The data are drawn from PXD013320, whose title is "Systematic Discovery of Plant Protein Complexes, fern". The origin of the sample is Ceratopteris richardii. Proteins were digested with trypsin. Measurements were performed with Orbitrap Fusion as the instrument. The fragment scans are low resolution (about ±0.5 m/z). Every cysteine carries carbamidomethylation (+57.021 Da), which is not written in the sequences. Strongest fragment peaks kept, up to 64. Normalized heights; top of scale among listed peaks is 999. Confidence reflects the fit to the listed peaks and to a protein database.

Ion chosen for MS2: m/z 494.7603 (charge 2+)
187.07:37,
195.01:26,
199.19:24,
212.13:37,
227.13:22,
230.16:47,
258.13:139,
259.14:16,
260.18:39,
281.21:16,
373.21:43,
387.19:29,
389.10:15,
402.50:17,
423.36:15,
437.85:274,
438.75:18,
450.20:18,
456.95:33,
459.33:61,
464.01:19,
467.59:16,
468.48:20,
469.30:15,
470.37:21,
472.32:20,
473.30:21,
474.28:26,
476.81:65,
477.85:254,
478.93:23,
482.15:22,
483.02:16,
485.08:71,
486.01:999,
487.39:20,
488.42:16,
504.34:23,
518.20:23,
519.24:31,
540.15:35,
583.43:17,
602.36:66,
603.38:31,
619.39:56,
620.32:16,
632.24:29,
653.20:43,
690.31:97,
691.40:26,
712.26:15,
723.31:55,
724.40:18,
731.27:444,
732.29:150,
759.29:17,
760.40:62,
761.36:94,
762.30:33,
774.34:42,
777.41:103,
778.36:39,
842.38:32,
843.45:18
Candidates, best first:
- NPSADMLLK (0.99)
Calculated mass: 987.5059 Da | Precursor mass error: +0.1 ppm | Intensity explained: 49% | Measured neutral mass: 987.506 Da | Order not shown by the fragments: none
Identified fragments:
b(2)-NH3: 195.01
b(2): 212.13
y(2): 260.18
y(3): 373.21
y(8) 2+: 437.85
b(5): 485.08
parent-H2O 2+: 486.01
y(4): 504.34
y(5)-NH3: 602.36
y(5)-NH3 isotope: 603.38
y(5): 619.39
y(5) isotope: 620.32
y(6): 690.31
y(6) isotope: 691.40
y(7)-NH3: 760.40
y(7): 777.41
y(7) isotope: 778.36
b(8): 842.38
b(8) isotope: 843.45